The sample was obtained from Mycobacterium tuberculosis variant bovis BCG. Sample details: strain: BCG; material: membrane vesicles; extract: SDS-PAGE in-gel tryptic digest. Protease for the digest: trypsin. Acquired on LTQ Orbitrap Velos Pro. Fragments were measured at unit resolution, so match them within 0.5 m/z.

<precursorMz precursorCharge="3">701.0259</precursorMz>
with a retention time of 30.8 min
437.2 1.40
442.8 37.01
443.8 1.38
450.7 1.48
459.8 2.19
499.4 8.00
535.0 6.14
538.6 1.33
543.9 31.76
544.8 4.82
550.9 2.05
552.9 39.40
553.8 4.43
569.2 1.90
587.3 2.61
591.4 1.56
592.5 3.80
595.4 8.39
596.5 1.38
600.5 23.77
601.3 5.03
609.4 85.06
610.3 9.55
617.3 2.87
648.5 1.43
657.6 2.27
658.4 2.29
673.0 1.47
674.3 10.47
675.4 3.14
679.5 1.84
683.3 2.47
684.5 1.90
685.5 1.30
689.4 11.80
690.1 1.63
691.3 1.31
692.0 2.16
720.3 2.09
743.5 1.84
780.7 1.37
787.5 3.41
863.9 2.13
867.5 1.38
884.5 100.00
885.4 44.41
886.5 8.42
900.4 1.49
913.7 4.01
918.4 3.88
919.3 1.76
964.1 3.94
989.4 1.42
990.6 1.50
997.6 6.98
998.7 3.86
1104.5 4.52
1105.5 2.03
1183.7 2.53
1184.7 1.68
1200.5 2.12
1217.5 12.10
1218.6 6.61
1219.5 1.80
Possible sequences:
1) QGHGEPNPTWIPIGNQVTR, very strong, 99%
Elemental formula: C92H141N29O28
Monoisotopic mass: 2100.0501 Da
Precursor mass error: +2.8 ppm
Intensity explained: 81%
Bond coverage: 10 of 18
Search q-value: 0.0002
Source protein: Cholesterol oxidase (choD, P9WMV9)
Organism: Mycobacterium tuberculosis
Measured neutral mass: 2100.056 Da
Order taken from the database: Q1-N7, P8-T9, N15-Q16
Interpreted peaks:
ion	m/z
y8++	442.8
b9++	459.8
y9++	499.4
b10-H2O++	543.9
b10++	552.9
y10++	592.5
b11-H2O++	600.5
b11++	609.4
y5+	617.3
y6+	674.3
y6+ iso1	675.4
b7+	720.3
y7+	787.5
b16++	863.9
y8+	884.5
y8+ iso1	885.4
b17++	913.7
b9+	918.4
b9+ iso1	919.3
b18++	964.1
y9+	997.6
y9+ iso1	998.7
b10+	1104.5
b10+ iso1	1105.5
y10+	1183.7
y10+ iso1	1184.7
b11-NH3+	1200.5
b11+	1217.5
b11+ iso1	1218.6